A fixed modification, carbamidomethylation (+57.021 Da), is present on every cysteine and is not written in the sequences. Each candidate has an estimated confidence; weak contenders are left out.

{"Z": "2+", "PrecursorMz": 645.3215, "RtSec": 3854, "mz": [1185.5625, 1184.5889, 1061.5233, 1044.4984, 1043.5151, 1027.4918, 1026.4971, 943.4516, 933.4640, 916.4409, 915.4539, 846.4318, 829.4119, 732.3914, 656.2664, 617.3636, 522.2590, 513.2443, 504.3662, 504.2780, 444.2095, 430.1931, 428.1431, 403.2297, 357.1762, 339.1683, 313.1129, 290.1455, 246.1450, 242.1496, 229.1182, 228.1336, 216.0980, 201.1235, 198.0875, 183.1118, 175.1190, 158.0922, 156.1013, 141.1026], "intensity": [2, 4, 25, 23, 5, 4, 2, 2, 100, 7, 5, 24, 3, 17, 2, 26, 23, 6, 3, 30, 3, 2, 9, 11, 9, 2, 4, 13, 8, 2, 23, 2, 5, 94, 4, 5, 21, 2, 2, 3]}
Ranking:
1) DLQSNDLTIDR (99%)
Modified residues: none | Elemental formula: C52H88N16O22 | Precursor error: +2.0 ppm | From protein: Uncharacterized protein (RvY_00921-1, A0A1D1UEV8) | Taxon: Ramazzottius varieornatus | Observed mass: 1288.628 Da | Order taken from the database: D1-L2
Assigned peaks:
175.1190,y1
290.1455,y2
403.2297,y3
504.2780,y4
617.3636,y5
732.3914,y6
846.4318,y7
933.4640,y8
1061.5233,y9
229.1182,b2
357.1762,b3
444.2095,b4
158.0922,y1-NH3
829.4119,y7-NH3
915.4539,y8-H2O
916.4409,y8-NH3
1043.5151,y9-H2O
1044.4984,y9-NH3
522.2590,y9-H2O++
339.1683,b3-H2O
201.1235,a2
198.0875,int. QS-H2O
216.0980,int. QS
242.1496,int. LQ
430.1931,int. SNDL

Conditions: Species in the dataset: Ramazzottius varieornatus and Hypsibius exemplaris. Experimental condition: material: storage cells; treatment: starved 48 h. Enzyme used for proteolysis: trypsin. The peptide ions were fragmented by HCD; the mass spectrometer was Orbitrap Exploris 480.